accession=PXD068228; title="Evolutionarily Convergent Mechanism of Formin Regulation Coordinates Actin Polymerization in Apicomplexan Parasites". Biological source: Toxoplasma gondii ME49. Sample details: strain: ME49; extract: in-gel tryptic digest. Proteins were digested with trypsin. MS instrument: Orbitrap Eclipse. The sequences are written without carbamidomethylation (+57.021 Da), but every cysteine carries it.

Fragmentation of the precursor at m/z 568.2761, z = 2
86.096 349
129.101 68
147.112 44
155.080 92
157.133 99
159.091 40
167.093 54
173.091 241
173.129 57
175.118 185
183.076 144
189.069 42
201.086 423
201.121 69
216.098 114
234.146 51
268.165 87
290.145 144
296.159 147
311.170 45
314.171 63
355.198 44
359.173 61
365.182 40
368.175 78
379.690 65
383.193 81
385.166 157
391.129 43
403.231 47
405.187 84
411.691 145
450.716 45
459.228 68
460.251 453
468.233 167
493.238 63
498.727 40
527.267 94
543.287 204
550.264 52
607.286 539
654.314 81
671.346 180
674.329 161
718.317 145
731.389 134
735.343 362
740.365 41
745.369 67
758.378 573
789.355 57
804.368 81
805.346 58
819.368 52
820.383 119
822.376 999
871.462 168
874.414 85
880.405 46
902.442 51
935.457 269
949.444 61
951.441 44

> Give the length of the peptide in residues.
Number of residues: 10.

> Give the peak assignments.
175.118 y1 | 290.145 y2 | 403.231 y3 | 460.251 y4 | 607.286 y5 | 735.343 y6 | 368.175 y6(2+) | 822.376 y7 | 411.691 y7(2+) | 935.457 y8 | 468.233 y8(2+) | 201.086 b2 | 314.171 b3 | 543.287 y5-64 | 671.346 y6-64 | 718.317 y6-17 | 359.173 y6-18(2+) | 758.378 y7-64 | 804.368 y7-18 | 805.346 y7-17 | 379.690 y7-64(2+) | 871.462 y8-64 | 459.228 y8-18(2+) | 183.076 b2-18 | 296.159 b3-18 | 383.193 b4-18 | 173.091 a2 | 173.129 internal LS-28 | 201.121 internal LS | 216.098 internal SQ | 86.096 imm L/I

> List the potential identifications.
EALSQM(ox)GIDR
ID confidence: almost certain, 99%

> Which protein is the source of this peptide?
Transmembrane protein (TGME49_299780, S8G1N9), residues 95 to 104.

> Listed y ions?
y1, y2, y3, y4, y5, y6, y7 and y8.

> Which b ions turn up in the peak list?
b2 and b3.

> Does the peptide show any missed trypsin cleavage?
No missed cleavages.